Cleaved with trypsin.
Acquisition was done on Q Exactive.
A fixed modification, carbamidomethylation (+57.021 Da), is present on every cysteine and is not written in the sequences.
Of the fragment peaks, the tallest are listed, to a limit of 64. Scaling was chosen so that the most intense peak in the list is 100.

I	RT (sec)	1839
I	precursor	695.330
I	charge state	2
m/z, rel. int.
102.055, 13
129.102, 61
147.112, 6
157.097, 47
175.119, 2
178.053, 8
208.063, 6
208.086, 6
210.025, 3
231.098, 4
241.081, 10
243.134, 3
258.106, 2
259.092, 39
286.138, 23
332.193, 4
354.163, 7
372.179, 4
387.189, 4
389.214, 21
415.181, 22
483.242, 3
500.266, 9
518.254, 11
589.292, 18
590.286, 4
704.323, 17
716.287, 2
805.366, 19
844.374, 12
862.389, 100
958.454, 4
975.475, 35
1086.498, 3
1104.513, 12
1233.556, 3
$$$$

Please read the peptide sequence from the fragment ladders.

The uncharged mass of the precursor at m/z 695.330 (2+) is 1388.645 Da.

y series, read from the C-terminus, starting from water plus a proton (19.018):
y1 147.112: +128.094 = K
y3 332.193: +185.081 = maybe A + N, or G + Q; order not shown
y4 389.214: +57.021 = G
y5 518.254: +129.040 = E
y6 589.292: +71.038 = A
y7 704.323: +115.031 = D
y8 805.366: +101.043 = T
y9 862.389: +57.023 = G
y10 975.475: +113.086 = L/I
y11 1104.513: +129.038 = E
y12 1233.556: +129.043 = E
Delta (MH+ - last y): 156.10 = maybe R, or G + V; order not shown

The b-ion series, read from the N-terminus, with a start of 1.007 (one proton):
b 157.097: +156.090 = maybe R, or G + V; order not shown
b 286.138: +129.041 = E
b 415.181: +129.043 = E

Reading, N- to C-terminus: <156.090>EELGTDAEG<185.081>K (unresolved stretches are given as masses). Read L as L or I.

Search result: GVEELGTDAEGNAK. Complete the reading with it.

Gap 156.090 -> GV (156.090)
Gap 185.081 -> NA (185.080)
Total: 1388.642 Da calculated, 1388.645 Da from the precursor.

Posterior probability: 99%
Peak annotations:
y9	862.389
a2	129.102
b2	157.097
EE internal	259.092
y10	975.475
b3	286.138
b4	415.181
y4	389.214
y8	805.366
y6	589.292
y7	704.323
imm E	102.055
y11	1104.513
y9-H2O	844.374
y5	518.254
EE-H2O internal	241.081
y1	147.112
a4	387.189
y10-NH3	958.454
EE-CO internal	231.098
y3	332.193
y12	1233.556
y11-H2O	1086.498
EL internal	243.134
AEG internal	258.106